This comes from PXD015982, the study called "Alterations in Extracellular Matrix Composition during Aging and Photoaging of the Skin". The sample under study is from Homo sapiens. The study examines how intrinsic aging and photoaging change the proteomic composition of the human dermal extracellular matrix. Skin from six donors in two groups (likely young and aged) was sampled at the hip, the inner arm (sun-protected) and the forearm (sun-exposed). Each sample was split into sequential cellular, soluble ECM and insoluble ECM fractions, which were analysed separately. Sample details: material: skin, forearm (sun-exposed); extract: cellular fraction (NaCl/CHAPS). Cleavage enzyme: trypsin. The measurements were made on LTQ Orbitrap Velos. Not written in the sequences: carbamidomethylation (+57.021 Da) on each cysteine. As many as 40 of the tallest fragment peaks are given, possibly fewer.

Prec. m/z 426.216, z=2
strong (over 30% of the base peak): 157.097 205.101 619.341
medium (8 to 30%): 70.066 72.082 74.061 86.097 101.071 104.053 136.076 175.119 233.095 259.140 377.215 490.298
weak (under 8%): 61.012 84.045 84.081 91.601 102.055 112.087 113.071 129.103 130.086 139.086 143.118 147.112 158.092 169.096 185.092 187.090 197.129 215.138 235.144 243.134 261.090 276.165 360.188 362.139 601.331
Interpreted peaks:
y1 175.119
y2 276.165
y3 377.215
y4 490.298
y5 619.341
b2 233.095
b3 362.139
y1-NH3 158.092
y2-NH3 259.140
y3-NH3 360.188
y5-H2O 601.331
a1 74.061
a2 205.101
LT-H2O internal 197.129
LT internal 215.138
EL internal 243.134
ME internal 261.090
imm E-H2O 84.045
imm L/I 86.097
imm E 102.055
imm M 104.053
imm R-NH3 112.087
Peptide call: TMELTTR
Posterior probability: 0.99
PTMs: none
Bonds covered: 5 of 6
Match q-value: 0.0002